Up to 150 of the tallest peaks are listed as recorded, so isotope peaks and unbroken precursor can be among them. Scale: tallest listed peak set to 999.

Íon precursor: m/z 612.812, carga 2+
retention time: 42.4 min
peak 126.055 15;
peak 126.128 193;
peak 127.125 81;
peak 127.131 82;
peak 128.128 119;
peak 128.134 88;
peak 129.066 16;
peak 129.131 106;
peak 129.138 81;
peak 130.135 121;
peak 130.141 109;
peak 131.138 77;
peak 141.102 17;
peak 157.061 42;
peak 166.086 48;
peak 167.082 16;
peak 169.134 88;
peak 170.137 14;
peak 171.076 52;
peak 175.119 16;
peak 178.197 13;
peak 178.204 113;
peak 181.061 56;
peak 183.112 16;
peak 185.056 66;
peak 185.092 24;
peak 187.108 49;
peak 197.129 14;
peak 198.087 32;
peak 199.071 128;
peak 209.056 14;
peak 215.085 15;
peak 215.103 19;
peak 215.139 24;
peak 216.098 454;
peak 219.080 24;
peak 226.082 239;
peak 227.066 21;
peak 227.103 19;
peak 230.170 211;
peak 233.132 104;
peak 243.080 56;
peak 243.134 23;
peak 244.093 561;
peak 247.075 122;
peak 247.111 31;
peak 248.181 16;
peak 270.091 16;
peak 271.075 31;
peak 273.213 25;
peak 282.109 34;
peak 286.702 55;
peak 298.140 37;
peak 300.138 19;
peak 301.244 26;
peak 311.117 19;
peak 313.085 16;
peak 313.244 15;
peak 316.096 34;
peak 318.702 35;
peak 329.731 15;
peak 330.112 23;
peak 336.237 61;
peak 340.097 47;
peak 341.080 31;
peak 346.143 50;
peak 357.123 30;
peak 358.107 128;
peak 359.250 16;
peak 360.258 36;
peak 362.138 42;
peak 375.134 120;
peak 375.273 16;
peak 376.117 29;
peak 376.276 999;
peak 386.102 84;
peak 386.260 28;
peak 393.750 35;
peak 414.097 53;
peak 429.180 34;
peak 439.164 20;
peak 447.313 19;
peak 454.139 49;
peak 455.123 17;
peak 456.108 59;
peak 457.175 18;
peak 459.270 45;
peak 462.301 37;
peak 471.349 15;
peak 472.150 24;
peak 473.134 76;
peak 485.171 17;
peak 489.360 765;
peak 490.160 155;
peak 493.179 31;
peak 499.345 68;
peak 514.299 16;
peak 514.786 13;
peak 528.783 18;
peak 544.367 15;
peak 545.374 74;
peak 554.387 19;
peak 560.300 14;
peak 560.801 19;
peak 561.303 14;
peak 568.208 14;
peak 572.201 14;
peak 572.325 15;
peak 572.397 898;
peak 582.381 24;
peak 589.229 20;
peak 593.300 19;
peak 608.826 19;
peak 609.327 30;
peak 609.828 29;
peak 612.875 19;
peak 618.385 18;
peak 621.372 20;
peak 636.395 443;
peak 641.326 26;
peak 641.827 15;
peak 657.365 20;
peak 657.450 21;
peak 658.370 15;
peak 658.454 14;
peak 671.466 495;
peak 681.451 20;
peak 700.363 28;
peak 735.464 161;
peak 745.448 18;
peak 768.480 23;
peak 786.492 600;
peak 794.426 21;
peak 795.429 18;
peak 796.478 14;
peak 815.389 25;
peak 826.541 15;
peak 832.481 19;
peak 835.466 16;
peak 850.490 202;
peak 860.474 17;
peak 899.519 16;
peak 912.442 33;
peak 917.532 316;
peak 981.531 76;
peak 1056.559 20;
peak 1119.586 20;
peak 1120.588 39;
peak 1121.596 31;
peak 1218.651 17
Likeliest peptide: NEMDVM(ox)IK(tmt), 0.99
Modified residues: oxidation on M6 and a TMT 6/10/11-plex tag on K8
Formula: C48[13C]4H90N11[15N]O17S2
Calculated monoisotopic mass: 1223.6093 Da
Intensity explained: 73%
Cleavages seen: 6 of 7
Protein: Inositol monophosphatase 1 (Impa1, O55023)
Location: 29-36
Observed mass: 1223.609 Da
Annotation: y1 376.28; y2 489.36; y3 636.40; y4 735.46; y5 850.49; y6 981.53; b2 244.09; b3 375.13; b4 490.16; b5 589.23; y1-NH3 359.25; y2-H2O 471.35; y3-CH4SO 572.40; y3-H2O 618.39; y4-CH4SO 671.47; y5-CH4SO 786.49; y5-H2O 832.48; y6-CH4SO 917.53; b2-H2O 226.08; b2-NH3 227.07; b3-H2O 357.12; b3-NH3 358.11; b4-H2O 472.15; b4-NH3 473.13; b5-NH3 572.20; a2 216.10; int DV-CO 187.11; int DV 215.10; int MD-CO 219.08; int MD 247.08; int VM(ox) 247.11; int MDV 346.14; int DVM(ox) 362.14; int EMD 376.12; int MDVM(ox) 493.18; cleaved tag 230.17; reporter 126.13; reporter 127.13; reporter 127.13; reporter 128.13; reporter 128.13; reporter 129.13; reporter 129.14; reporter 130.14; reporter 130.14; reporter 131.14

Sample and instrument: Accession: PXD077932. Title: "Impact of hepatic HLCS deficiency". Sample organism: Mus musculus. The enzyme used for digestion was trypsin. Instrument used: Orbitrap Fusion Lumos. Fragmentation used: HCD.